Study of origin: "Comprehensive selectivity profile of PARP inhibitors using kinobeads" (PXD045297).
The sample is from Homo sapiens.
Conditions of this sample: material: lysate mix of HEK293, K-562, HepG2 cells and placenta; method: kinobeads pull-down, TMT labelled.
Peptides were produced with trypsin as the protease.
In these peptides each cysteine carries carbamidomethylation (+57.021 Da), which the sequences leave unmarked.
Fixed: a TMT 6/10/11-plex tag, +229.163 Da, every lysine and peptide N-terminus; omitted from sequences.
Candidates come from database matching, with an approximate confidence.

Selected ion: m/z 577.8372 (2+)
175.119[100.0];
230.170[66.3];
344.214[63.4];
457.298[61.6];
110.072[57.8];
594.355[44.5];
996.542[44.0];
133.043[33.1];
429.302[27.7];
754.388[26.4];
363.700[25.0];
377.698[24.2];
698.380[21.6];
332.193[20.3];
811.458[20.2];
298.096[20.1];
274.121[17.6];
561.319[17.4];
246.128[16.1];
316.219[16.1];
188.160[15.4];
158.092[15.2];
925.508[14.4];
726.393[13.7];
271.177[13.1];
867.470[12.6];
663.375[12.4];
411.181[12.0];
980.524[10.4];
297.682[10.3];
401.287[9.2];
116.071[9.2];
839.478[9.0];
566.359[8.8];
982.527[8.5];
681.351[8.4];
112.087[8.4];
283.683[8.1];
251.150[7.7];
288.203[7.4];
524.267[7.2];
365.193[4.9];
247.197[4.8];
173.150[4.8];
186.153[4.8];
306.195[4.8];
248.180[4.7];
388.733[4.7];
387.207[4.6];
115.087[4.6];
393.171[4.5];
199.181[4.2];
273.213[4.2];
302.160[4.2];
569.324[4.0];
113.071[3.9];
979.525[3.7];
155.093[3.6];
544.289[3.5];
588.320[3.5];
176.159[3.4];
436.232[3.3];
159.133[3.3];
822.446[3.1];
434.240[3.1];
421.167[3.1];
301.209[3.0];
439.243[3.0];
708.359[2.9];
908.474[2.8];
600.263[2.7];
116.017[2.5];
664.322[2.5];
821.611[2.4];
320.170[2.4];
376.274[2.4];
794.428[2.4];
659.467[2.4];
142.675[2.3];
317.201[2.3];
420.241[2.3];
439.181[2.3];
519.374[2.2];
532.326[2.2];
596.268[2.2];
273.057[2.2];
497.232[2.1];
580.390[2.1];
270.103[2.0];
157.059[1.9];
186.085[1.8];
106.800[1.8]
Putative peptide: NIHCLIR
Confidence: almost certain, 98%
Mods: only the fixed ones; Molecular formula: C47[13C]4H88N15[15N]O12S; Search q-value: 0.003; Source protein: BMP-2-inducible protein kinase (BMP2K, Q9NSY1); Location: 289-295; Order not fixed by the main ion series: none
Explained peaks:
y1: 175.119
whole tag: 230.170
b1: 344.214
b2: 457.298
H immonium: 110.072
b3: 594.355
C(cam) immonium: 133.043
a2: 429.302
b4: 754.388
b4 2+: 377.698
y5: 698.380
y6: 811.458
internal HC: 298.096
internal CL: 274.121
y4: 561.319
internal CL-CO: 246.128
a1: 316.219
y1-NH3: 158.092
a4: 726.393
y2-NH3: 271.177
b5: 867.470
internal IHC: 411.181
y3: 401.287
a5: 839.478
a3: 566.359
y5-NH3: 681.351
R-NH3 immonium: 112.087
internal IH: 251.150
y2: 288.203
internal IHCL: 524.267
internal CLI: 387.207
p-NH3 2+: 569.324
y4-NH3: 544.289
b5 2+: 434.240
y6-NH3: 794.428
internal HC-CO: 270.103